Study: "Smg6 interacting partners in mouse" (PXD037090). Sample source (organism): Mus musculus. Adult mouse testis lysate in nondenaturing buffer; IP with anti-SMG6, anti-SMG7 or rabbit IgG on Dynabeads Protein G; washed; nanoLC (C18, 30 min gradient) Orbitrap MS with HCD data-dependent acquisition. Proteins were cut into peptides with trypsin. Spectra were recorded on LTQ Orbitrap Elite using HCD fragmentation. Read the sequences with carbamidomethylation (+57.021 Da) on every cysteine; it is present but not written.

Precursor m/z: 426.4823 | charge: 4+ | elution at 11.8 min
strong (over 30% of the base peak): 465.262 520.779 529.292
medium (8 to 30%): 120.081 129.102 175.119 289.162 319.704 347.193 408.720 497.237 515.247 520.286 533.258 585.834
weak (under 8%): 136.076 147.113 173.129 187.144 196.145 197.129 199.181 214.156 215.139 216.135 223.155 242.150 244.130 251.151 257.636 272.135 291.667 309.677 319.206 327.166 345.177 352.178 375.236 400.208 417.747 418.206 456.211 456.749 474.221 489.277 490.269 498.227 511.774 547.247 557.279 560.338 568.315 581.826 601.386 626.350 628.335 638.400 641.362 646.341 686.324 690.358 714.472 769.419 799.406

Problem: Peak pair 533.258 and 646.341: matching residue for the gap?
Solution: The interval measures 113.083 and matches leucine or isoleucine (L/I), residue mass 113.084.

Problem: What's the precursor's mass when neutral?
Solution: Evaluating 4 × (m/z − 1.00728) gives 1701.900 Da.

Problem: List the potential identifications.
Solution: SKESTLQLIREENR - 0.99

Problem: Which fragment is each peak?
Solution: y1 (175.119); int. TL-CO (187.144); int. TL-H2O (197.129); int. LQ-CO (214.156); int. TL (215.139); b2 (216.135); int. LQ (242.150); y2-NH3 (272.135); y2 (289.162); b3-H2O (327.166); b3 (345.177); y5²⁺ (352.178); y6-NH3²⁺ (400.208); y6²⁺ (408.720); y3 (418.206); y7-NH3²⁺ (456.749); y7²⁺ (465.262); b5-H2O (515.247); y8-H2O²⁺ (520.286); y8-NH3²⁺ (520.779); y8²⁺ (529.292); b5 (533.258); y4 (547.247); y9²⁺ (585.834); b6-H2O (628.335); b6 (646.341); y5-NH3 (686.324); y6-NH3 (799.406)

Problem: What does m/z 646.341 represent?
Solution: The signal at m/z 646.341 is annotated b6: the first 6 residues (SKESTL), charge 1+.

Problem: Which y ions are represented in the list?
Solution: y1, y2, y3, y4, y5, y6, y7, y8 and y9.

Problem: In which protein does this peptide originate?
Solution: Protein chibby homolog 2 (Cby2, Q32MG2), residues 239 to 252.